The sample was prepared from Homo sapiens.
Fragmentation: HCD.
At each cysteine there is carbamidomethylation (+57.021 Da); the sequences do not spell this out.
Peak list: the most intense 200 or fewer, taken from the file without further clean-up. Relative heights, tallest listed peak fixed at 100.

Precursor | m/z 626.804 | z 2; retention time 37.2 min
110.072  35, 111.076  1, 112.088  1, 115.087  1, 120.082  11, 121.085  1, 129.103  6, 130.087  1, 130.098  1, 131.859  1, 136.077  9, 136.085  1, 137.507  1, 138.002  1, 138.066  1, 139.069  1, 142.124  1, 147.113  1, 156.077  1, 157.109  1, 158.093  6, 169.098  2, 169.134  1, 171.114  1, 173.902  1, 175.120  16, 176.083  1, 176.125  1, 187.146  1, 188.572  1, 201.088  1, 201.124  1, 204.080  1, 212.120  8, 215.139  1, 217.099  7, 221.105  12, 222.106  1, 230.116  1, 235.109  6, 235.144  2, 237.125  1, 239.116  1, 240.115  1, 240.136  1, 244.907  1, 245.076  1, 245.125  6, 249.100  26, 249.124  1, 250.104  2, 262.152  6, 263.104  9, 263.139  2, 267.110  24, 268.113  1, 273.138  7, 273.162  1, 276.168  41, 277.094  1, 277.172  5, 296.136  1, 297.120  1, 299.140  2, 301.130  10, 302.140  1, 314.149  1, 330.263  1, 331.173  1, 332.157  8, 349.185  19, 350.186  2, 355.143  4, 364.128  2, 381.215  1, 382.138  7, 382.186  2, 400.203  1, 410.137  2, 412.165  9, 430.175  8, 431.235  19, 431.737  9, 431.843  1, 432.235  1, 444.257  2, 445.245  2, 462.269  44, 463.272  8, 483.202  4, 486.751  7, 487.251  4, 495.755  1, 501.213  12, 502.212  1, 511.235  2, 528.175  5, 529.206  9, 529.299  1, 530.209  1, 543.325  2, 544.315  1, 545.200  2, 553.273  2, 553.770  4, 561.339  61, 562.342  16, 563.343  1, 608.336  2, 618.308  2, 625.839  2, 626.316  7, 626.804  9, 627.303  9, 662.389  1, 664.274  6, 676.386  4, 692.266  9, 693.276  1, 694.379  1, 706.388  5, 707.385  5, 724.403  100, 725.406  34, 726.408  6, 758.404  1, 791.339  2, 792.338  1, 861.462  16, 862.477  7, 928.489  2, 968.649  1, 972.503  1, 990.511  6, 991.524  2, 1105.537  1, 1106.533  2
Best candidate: FDEHYVLSSR
ID confidence: very strong
Modified residues: none
Elemental formula: C56H81N15O18
Theoretical neutral mass: 1251.5884 Da
Taxon: Homo sapiens
Observed mass: 1251.593 Da
Fragment matches:
110.072 → Imm-H
111.076 → Imm-H 13C
112.088 → Imm-R-NH3
120.082 → Imm-F
121.085 → Imm-F 13C
136.077 → Imm-Y
157.109 → y1-H2O
158.093 → y1-NH3
175.120 → y1
176.125 → y1 13C
201.124 → int LS
235.109 → a2
235.144 → int YV-CO
239.116 → int EH-CO
245.076 → int DE
245.125 → y2-NH3
249.100 → int EH-H2O
250.104 → int EH-H2O 13C
262.152 → y2
263.104 → b2
263.139 → int YV
267.110 → int EH
268.113 → int EH 13C
273.138 → int HY-CO
301.130 → int HY
331.173 → y3-H2O
332.157 → y3-NH3
349.185 → y3
350.186 → y3 13C
364.128 → int DEH-H2O
382.138 → int DEH
400.203 → int HYV
412.165 → int EHY-H2O
430.175 → int EHY
431.235 → y7 2+
431.737 → y7 2+ 13C
432.235 → y7 2+ 13C2
444.257 → y4-H2O
445.245 → y4-NH3
462.269 → y4
463.272 → y4 13C
486.751 → y8-H2O 2+
487.251 → y8-H2O 2+ 13C
495.755 → y8 2+
501.213 → a4
529.206 → b4
530.209 → b4 13C
543.325 → y5-H2O
544.315 → y5-NH3
545.200 → int DEHY
553.273 → y9 2+
561.339 → y5
562.342 → y5 13C
563.343 → y5 13C2
626.804 → precursor 2+
627.303 → precursor 2+ 13C
664.274 → a5
692.266 → b5
693.276 → b5 13C
706.388 → y6-H2O
724.403 → y6
725.406 → y6 13C
726.408 → y6 13C2
791.339 → b6
792.338 → b6 13C
861.462 → y7
972.503 → y8-H2O
990.511 → y8
1105.537 → y9
1106.533 → y9 13C